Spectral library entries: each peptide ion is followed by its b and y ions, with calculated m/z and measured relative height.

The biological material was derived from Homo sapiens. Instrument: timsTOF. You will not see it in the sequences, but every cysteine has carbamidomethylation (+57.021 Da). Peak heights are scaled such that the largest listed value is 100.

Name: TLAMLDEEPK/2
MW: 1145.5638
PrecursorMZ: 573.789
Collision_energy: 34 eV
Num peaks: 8
215.1390 35 b2
286.1761 4 b3
502.2508 33 y4
617.2777 73 y5
645.3276 24 b6
730.3618 56 y6
861.4022 21 y7
932.4393 100 y8

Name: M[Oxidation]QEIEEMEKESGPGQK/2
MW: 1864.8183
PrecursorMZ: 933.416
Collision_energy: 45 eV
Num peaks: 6
405.1439 46 b3
429.2456 100 y4
486.2671 52 y5
573.2991 73 y6
830.4366 35 y8
1293.5337 45 b10

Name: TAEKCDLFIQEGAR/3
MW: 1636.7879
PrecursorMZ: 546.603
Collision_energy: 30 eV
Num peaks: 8
303.1775 53 y3
432.2201 100 y4
560.2787 77 y5
673.3628 79 y6
705.2872 55 b6
818.3713 100 b7
820.4312 35 y7
965.4397 55 b8

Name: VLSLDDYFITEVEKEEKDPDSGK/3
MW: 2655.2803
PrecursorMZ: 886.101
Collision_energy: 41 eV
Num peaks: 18
291.1663 38 y3
300.1918 42 b3
413.2758 36 b4
503.2460 88 y5
528.3028 35 b5
746.3679 46 y7
795.8783 21 y14++
806.3931 60 b7
852.4203 43 y15++
925.9545 91 y16++
953.4615 31 b8
1064.9996 76 y18++
1077.5281 74 b18++
1122.5132 56 y19++
1132.5481 70 y10
1179.0552 41 y20++
1222.5712 100 y21++
1279.1133 60 y22++

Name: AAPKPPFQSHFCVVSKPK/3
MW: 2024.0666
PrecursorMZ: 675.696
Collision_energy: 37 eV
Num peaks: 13
244.1656 35 y2
465.2820 32 b5
482.7679 36 y8++
531.2800 64 b10++
551.2973 33 y9++
558.3610 34 y5
657.4294 100 y6
658.8427 57 y11++
780.9032 45 y13++
829.4296 94 y14++
924.4938 7 b9
1101.5874 19 y9
1188.6194 26 y10

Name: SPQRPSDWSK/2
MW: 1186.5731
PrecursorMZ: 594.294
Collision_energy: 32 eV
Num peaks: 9
234.1448 30 y2
420.2242 43 y3
469.2518 16 b4
653.3365 56 b6
719.3359 50 y6
768.3635 95 b7
954.4428 59 b8
1003.4955 33 y8
1041.4749 100 b9

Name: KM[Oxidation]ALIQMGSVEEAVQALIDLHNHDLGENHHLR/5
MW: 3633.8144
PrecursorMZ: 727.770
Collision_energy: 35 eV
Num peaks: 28
416.7246 82 b7++
425.2619 24 y3
445.2354 76 b8++
460.2588 72 b4
488.2596 36 y8++
488.7513 97 b9++
562.3209 21 y4
573.3429 51 b5
602.8069 69 b11++
667.3282 77 b12++
671.3240 62 y11++
701.4015 54 b6
702.8467 43 b13++
739.8535 100 y12++
796.3954 30 y13++
805.4064 37 y6
832.4420 61 b7
853.9089 65 y14++
862.4278 19 y7
889.4634 13 b8
966.9930 27 y16++
975.5119 19 y8
976.4954 36 b9
1002.5115 67 y17++
1066.5409 39 y18++
1090.5388 83 y9
1151.5936 50 y20++
1216.1149 19 y21++